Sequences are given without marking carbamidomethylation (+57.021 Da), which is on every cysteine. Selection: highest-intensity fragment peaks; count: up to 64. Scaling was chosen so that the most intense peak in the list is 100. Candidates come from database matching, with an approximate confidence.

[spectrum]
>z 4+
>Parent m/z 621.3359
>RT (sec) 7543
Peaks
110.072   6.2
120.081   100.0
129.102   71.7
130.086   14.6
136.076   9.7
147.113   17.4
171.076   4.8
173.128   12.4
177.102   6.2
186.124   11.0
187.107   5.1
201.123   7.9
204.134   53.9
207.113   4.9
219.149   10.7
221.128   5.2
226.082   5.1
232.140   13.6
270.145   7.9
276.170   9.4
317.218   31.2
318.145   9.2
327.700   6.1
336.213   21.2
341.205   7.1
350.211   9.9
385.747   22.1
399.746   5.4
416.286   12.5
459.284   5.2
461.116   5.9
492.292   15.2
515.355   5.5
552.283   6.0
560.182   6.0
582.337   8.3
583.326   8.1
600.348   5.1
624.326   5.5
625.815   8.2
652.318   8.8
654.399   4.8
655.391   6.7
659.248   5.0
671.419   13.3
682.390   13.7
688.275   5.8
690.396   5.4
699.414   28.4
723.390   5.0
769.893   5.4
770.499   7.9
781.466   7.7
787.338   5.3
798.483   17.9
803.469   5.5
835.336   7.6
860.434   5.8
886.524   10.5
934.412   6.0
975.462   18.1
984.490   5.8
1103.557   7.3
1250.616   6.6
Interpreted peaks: 147.113 (y_1+ +K); 204.134 (y_2+ +G); 317.218 (y_3+ +I); 416.286 (y_4+ +V); 515.355 (y_5+ +V); 860.434 (y_8+ +DDD); 975.462 (y_9+ +D); 1103.557 (y_10+ +K); 552.283 (y_10++); 1250.616 (y_11+ +F); 625.815 (y_11++); 600.348 (b_5+); 699.414 (b_6+ +V); 350.211 (b_6++); 798.483 (b_7+ +V); 399.746 (b_7++); 984.490 (b_17++); 129.102 (y_1-H2O+); 130.086 (y_1-NH3+); 186.124 (y_2-H2O+); 187.107 (y_2-NH3+); 582.337 (b_5-H2O+); 682.390 (b_6-NH3+); 341.205 (b_6-H2O++); 671.419 (a_6+); 173.128 (internal-VT-CO); 201.123 (internal-VT); 276.170 (internal-FK); 461.116 (internal-DDDD); 120.081 (imm. F)
Interpretation: KDRVTVVFSTVFKDDDDVVIGK
Confidence in the match: 0.99
Calculated mass: 2481.3115 Da
Matched intensity: 66%
From protein: Actin-related protein 2/3 complex subunit 2 (ARPC2, O15144)
Residues: 158-179
Protein's organism: Homo sapiens
Precursor neutral mass: 2481.314 Da

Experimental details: The sample under study is from Homo sapiens. Recorded for this sample: material: peripheral blood mononuclear cells; treatment: untreated control; extract: nuclear proteins; method: Q Exactive LC-MS/MS. The protease used was trypsin. The peptide ions were fragmented by HCD.